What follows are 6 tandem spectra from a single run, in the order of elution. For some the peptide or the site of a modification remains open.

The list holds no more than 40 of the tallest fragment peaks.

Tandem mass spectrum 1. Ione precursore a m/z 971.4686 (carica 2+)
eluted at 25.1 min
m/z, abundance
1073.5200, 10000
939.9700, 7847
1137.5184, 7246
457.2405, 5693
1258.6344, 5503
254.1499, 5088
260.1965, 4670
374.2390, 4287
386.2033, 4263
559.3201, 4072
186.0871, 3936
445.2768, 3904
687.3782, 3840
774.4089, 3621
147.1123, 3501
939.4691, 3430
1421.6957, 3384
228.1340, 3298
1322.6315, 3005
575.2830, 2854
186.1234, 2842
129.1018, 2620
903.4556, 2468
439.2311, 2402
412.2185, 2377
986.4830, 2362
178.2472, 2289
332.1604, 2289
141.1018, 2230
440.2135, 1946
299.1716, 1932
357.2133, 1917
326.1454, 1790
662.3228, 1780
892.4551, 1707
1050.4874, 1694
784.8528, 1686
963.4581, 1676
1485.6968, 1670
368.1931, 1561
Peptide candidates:
  ASLNAYK[Carbamidomethyl]SM[Oxidation]ESGANANLK	90%
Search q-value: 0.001
From protein: MotA/TolQ/ExbB proton channel family protein (CLI71_07610, A0A0H5B5E1)
Location: 137-154
Residues the ladder does not order: A1-N4, G12-A13
Identified fragments:
147.1123	y1
260.1965	y2
374.2390	y3
445.2768	y4
559.3201	y5
687.3782	y7
774.4089	y8
903.4556	y9
1050.4874	y10
1137.5184	y11
1322.6315	y12
1485.6968	y13
386.2033	b4
457.2405	b5
892.4551	b8
784.8528	b15 2+
129.1018	y1-H2O
357.2133	y3-NH3
986.4830	y10-CH4SO
1073.5200	y11-CH4SO
1258.6344	y12-CH4SO
1421.6957	y13-CH4SO
254.1499	b3-H2O
368.1931	b4-H2O
439.2311	b5-H2O
440.2135	b5-NH3
939.4691	prec-CH4SO 2+
186.0871	int. NA
228.1340	int. LN
299.1716	int. LNA

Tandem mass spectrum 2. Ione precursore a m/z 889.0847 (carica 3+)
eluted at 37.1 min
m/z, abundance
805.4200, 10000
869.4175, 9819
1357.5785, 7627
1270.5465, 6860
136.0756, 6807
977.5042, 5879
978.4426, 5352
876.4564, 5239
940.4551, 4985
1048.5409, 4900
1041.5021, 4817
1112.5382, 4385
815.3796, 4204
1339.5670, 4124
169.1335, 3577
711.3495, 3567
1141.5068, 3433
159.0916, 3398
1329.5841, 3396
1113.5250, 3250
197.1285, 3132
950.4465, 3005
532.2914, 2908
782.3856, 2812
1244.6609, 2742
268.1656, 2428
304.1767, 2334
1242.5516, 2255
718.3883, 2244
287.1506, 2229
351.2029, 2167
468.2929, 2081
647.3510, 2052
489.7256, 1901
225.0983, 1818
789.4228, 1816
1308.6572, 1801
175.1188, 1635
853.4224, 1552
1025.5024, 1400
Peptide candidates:
  FRPNEGNYYESPVATASAYP[Oxidation]LM[Oxidation]R	40%
  something unlisted	60%
Identified fragments:
175.1188	y1
711.3495	y5
782.3856	y6
869.4175	y7
940.4551	y8
1041.5021	y9
1112.5382	y10
1308.6572	y12
304.1767	b2
815.3796	b7
978.4426	b8
489.7256	b8 2+
1141.5068	b9
1270.5465	b10
1357.5785	b11
647.3510	y5-CH4SO
718.3883	y6-CH4SO
805.4200	y7-CH4SO
876.4564	y8-CH4SO
977.5042	y9-CH4SO
1048.5409	y10-CH4SO
1244.6609	y12-CH4SO
287.1506	b2-NH3
1339.5670	b11-H2O
950.4465	a8
1242.5516	a10
1329.5841	a11
169.1335	int. PV-CO
197.1285	int. PV
268.1656	int. PVA
136.0756	immonium Y

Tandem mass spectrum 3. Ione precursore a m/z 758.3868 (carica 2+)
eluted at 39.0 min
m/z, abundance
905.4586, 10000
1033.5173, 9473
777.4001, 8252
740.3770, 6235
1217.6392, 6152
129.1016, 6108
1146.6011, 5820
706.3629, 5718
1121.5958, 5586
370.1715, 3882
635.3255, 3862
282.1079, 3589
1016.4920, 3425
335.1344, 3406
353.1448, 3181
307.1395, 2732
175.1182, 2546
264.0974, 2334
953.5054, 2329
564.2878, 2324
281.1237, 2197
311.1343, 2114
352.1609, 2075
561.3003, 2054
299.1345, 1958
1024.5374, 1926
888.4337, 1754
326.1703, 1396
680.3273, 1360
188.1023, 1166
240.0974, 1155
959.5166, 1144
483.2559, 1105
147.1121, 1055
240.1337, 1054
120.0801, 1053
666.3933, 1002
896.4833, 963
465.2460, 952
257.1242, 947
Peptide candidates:
  [Acetyl]-QQALQQAAANFQR	45%
  something unlisted	55%
Identified fragments:
175.1182	y1
564.2878	y4
635.3255	y5
706.3629	y6
777.4001	y7
905.4586	y8
1033.5173	y9
1146.6011	y10
1217.6392	y11
299.1345	b2
370.1715	b3
483.2559	b4
888.4337	y8-NH3
1016.4920	y9-NH3
281.1237	b2-H2O
282.1079	b2-NH3
352.1609	b3-H2O
353.1448	b3-NH3
465.2460	b4-H2O
257.1242	int. QQ
120.0801	immonium F

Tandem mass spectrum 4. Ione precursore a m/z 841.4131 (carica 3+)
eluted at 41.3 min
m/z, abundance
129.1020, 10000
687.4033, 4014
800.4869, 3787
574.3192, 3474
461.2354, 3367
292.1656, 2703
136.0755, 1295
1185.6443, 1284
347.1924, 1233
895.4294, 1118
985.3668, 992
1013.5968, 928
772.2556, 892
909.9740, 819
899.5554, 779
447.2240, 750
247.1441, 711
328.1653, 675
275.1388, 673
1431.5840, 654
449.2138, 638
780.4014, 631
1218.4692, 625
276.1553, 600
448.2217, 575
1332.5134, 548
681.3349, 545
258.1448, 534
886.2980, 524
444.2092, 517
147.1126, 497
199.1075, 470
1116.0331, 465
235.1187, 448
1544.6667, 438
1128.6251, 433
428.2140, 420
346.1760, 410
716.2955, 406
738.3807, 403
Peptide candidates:
  YKPTFTPHVDC[Trioxidation]GDNVIIINAEK	85%
  something unlisted	15%
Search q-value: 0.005
From protein: Large ribosomal subunit protein uL13 (rplM, A0A0H5AZI5)
Location: 45-66
Residues the ladder does not order: Y1-K2, P3-T6, P7-C11
Identified fragments:
147.1126	y1
276.1553	y2
347.1924	y3
461.2354	y4
574.3192	y5
687.4033	y6
800.4869	y7
899.5554	y8
1013.5968	y9
1128.6251	y10
1185.6443	y11
1116.0331	y20 2+
292.1656	b2
738.3807	b6
129.1020	y1-H2O
258.1448	y2-H2O
444.2092	y4-NH3
275.1388	b2-NH3
199.1075	int. PT
235.1187	int. PH
328.1653	int. PTF-H2O
346.1760	int. PTF
428.2140	int. INAE
447.2240	int. PTFT
449.2138	int. PHVD
681.3349	int. PTFTPH
136.0755	immonium Y

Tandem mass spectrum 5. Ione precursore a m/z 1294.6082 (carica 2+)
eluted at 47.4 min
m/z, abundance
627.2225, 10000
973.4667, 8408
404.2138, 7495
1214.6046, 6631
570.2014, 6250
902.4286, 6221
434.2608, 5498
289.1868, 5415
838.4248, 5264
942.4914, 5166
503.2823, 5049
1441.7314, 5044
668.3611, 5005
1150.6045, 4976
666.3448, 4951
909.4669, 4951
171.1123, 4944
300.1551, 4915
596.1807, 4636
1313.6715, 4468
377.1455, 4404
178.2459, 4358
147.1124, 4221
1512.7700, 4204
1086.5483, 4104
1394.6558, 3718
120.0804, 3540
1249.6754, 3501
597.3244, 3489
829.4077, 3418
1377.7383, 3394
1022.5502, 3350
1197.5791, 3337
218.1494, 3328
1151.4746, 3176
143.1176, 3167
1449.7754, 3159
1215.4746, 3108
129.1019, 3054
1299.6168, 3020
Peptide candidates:
  LAFNDENEE[Methyl]AQVQLASM[Oxidation]AYTSVK	25%
  LAFNDE[Methyl]NEEAQVQLASM[Oxidation]AYTSVK	25%
  LAFNDENE[Methyl]EAQVQLASM[Oxidation]AYTSVK	25%
  LAFND[Methyl]ENEEAQVQLASM[Oxidation]AYTSVK	5%
  something unlisted	20%
Identified fragments (first sequence):
147.1124	y1
434.2608	y4
597.3244	y5
668.3611	y6
902.4286	y8
973.4667	y9
1086.5483	y10
1214.6046	y11
1313.6715	y12
1441.7314	y13
1512.7700	y14
129.1019	y1-H2O
838.4248	y8-CH4SO
909.4669	y9-CH4SO
1022.5502	y10-CH4SO
1150.6045	y11-CH4SO
1197.5791	y11-NH3
1249.6754	y12-CH4SO
1377.7383	y13-CH4SO
377.1455	int. FND
120.0804	immonium F

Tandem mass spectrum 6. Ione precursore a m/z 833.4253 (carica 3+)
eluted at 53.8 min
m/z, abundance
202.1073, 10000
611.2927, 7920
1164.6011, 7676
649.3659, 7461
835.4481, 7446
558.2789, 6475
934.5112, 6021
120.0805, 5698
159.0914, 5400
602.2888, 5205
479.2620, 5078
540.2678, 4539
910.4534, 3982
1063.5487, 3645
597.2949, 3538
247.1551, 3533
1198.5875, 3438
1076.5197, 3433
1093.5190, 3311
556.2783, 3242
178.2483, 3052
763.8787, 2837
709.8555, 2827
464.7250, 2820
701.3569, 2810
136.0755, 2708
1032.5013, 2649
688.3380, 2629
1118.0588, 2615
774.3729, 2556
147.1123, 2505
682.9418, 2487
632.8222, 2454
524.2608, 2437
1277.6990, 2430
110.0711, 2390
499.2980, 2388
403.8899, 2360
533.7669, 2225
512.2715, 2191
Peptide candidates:
  [Acetyl]-HLGAHPFSGFQLTEVWGLNFAK	20%
  [Acetyl]-HLGAHPFSGFQITEVWGLNFAK	20%
  something unlisted	60%
Identified fragments (first sequence):
147.1123	y1
479.2620	y4
649.3659	y6
835.4481	y7
934.5112	y8
1063.5487	y9
1164.6011	y10
1277.6990	y11
558.2789	b5
1093.5190	b10
611.2927	b11 2+
202.1073	b4-H2O 2+
540.2678	b5-H2O
464.7250	b9-H2O 2+
602.2888	b11-H2O 2+
774.3729	b14-NH3 2+
110.0711	immonium H
120.0805	immonium F
159.0914	immonium W

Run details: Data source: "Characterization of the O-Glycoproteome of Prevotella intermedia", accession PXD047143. The sample was taken from Prevotella intermedia ATCC 25611 = DSM 20706. Conditions of this sample: strain: ATCC 25611. The proteins underwent trypsin digestion. Data were collected on Orbitrap Fusion Lumos.